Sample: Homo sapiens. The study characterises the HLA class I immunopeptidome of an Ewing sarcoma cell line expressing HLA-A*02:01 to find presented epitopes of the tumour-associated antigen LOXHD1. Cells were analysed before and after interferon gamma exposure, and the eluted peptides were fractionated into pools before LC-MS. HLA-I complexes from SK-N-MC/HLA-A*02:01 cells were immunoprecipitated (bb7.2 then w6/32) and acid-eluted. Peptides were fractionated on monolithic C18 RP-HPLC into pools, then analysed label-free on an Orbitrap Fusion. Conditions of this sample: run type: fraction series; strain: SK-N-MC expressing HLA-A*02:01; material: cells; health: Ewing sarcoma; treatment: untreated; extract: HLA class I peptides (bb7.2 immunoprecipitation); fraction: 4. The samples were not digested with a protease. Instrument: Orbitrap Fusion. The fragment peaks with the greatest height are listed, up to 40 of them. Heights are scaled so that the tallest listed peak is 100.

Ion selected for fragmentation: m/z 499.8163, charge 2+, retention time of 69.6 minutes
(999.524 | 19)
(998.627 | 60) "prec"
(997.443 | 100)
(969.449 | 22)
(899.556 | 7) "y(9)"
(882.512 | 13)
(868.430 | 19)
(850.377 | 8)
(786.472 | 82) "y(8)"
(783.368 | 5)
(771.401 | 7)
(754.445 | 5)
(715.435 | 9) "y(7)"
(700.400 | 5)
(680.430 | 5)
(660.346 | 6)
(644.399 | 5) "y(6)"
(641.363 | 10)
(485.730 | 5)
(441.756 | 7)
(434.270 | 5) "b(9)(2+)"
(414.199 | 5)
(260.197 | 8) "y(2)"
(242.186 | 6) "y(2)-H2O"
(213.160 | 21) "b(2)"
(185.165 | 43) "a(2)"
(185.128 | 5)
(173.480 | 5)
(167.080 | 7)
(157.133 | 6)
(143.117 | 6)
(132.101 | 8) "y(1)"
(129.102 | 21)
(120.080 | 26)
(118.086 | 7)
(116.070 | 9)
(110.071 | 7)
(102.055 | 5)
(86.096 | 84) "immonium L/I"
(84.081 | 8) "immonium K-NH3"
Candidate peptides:
- VIAADGVLKI | 99%
Mods: none
Mass error: +0.9 ppm
Matched intensity: 50%
Cleavages seen: 6 of 9
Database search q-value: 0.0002
Protein: Mitogen-activated protein kinase kinase kinase 20 (MAP3K20, Q9NYL2)
Residues: 140-149